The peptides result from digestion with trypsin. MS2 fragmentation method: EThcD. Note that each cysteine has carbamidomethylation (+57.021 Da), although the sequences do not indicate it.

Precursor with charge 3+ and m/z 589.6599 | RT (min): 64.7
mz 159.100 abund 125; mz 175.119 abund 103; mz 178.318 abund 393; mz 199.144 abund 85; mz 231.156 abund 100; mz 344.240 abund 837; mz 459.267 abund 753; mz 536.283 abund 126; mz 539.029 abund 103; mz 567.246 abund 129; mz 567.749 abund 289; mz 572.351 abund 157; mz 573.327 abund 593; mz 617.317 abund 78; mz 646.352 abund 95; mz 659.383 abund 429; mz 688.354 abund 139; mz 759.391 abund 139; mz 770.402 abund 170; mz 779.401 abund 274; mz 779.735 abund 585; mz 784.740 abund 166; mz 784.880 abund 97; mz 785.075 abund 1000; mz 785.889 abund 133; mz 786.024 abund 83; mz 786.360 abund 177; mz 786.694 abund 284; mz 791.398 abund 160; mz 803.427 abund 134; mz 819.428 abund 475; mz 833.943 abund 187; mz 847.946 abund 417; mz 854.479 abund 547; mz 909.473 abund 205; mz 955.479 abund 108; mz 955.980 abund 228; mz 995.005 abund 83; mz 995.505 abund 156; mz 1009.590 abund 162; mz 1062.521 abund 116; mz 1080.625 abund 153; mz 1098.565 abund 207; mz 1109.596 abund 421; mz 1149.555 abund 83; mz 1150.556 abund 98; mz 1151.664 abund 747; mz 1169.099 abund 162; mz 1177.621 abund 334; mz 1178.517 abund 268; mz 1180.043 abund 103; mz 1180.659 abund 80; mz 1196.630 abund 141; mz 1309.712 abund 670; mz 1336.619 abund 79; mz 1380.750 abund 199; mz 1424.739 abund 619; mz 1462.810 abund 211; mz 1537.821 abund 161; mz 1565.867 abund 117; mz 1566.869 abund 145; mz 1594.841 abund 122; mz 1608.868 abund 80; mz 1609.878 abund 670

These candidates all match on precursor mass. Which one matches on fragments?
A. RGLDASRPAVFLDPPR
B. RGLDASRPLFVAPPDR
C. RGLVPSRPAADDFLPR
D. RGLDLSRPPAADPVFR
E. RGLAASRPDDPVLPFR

It's D: RGLDLSRPPAADPVFR. Ion types: b, y, c and z; matched: 11 for A, 12 for B, 8 for C, 21 for D and 9 for E.

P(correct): 0.99
Ion assignments:
344.24	c3
459.27	c4
1151.66	c11
1309.71	z12
1609.88	c15
1424.74	z13
659.38	c6
1109.60	z10
1462.81	c14
1009.59	c9
1537.82	z14
572.35	c5
1080.63	c10
1196.63	z11
759.39	z7
688.35	z6
159.10	z1
1594.84	z15
175.12	y1
231.16	c2
1608.87	c15-H
617.32	z5